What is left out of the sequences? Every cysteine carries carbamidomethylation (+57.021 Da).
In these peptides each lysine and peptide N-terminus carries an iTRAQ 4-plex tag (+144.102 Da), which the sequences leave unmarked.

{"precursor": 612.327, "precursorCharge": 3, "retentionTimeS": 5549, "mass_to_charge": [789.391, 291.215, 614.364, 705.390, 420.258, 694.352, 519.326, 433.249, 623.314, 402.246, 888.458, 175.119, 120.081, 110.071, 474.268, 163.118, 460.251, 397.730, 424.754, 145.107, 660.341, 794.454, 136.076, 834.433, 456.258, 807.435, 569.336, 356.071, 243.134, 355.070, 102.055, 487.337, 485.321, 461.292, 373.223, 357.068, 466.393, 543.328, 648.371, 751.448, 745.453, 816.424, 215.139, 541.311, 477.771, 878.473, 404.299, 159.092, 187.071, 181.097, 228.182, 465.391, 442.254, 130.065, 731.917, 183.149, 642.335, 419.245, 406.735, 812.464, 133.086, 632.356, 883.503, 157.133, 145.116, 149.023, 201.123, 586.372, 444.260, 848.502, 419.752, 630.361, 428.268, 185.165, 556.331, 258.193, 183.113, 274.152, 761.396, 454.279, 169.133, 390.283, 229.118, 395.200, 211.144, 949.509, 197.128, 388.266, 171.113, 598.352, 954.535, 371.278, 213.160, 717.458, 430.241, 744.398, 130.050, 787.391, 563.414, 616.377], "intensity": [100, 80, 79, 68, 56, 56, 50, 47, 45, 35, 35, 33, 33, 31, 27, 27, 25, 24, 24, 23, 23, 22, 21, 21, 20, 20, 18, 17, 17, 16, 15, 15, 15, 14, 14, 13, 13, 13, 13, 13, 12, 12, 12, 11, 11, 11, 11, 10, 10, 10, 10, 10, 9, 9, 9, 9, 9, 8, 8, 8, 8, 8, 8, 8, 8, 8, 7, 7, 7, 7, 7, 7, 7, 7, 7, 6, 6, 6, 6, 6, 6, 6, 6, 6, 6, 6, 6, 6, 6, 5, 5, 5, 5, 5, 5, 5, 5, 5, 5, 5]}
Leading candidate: EVTWEVLEGEVEK
Confidence: 99%
Formula: C77[13C]6H131N17[15N]2O27; Theoretical neutral mass: 1833.9604 Da; Intensity explained: 37%; Bonds covered: 12 of 12; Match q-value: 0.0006; Neutral mass: 1833.959 Da
Marked peaks: 291.215 (y1 +K); 420.258 (y2 +E); 519.326 (y3 +V); 648.371 (y4 +E); 705.390 (y5 +G); 834.433 (y6 +E); 274.152 (b1 +E); 373.223 (b2 +V); 474.268 (b3 +T); 660.341 (b4 +W); 789.391 (b5 +E); 888.458 (b6 +V); 402.246 (y2-H2O); 630.361 (y4-H2O); 816.424 (y6-H2O); 456.258 (b3-H2O); 642.335 (b4-H2O); 632.356 (a4); 761.396 (a5); 102.055 (immonium E); 159.092 (immonium W)

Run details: Origin (species): Homo sapiens. Sample conditions: strain: HCT116; material: cells; health: colorectal cancer; itraq mix: metastatic clone (116, 117) vs non-metastatic parent clone (114, 115). The digesting enzyme was trypsin. MS/MS acquired on LTQ Orbitrap Velos.